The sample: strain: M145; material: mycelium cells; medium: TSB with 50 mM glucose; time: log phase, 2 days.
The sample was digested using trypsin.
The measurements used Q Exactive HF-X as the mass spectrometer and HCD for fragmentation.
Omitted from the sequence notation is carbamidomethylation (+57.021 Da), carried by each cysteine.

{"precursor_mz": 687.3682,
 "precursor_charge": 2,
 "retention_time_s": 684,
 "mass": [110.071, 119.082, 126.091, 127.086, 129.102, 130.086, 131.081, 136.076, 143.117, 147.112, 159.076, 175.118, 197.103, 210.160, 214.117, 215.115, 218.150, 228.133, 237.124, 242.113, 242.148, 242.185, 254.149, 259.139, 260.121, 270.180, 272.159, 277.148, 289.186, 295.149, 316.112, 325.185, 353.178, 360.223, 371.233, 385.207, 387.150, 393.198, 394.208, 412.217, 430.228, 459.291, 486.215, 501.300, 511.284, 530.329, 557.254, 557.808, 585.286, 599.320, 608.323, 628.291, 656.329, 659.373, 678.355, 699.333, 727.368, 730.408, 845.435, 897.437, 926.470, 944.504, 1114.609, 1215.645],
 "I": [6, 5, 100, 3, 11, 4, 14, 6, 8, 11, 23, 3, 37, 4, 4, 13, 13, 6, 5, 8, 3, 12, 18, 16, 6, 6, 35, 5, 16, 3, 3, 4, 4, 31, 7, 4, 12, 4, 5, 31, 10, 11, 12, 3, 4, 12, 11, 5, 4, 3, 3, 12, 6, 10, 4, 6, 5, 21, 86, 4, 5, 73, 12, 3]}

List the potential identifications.
SATK[+42.0106]VDAEAVAAAK
ID confidence: 99%

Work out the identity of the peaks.
immonium K(ac)-NH3 = 126.091, y1-H2O = 129.102, y1-NH3 = 130.086, a2 = 131.081, immonium K(ac) = 143.117, y1 = 147.112, b2 = 159.076, internal-AAA = 214.117, y2 = 218.150, b3-H2O = 242.113, internal-AVA = 242.148, internal-K[+42.0106]V-CO = 242.185, b3 = 260.121, internal-K[+42.0106]V = 270.180, y3-NH3 = 272.159, y3 = 289.186, internal-DAE = 316.112, y4 = 360.223, internal-K[+42.0106]VD = 385.207, internal-DAEA = 387.150, b4-H2O = 412.217, b4 = 430.228, y5 = 459.291, b5-H2O = 511.284, y6 = 530.329, y11(2+) = 557.808, y12-H2O(2+) = 599.320, y7 = 659.373, p-H2O(2+) = 678.355, y8 = 730.408, y9 = 845.435, b9-H2O = 897.437, y10 = 944.504, y11 = 1114.609, y12 = 1215.645

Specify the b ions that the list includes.
b2, b3 and b4.

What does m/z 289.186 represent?
You are looking at y3 at m/z 289.186, which corresponds to the last 3 residues (AAK), charge 1+.

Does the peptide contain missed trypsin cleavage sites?
None present.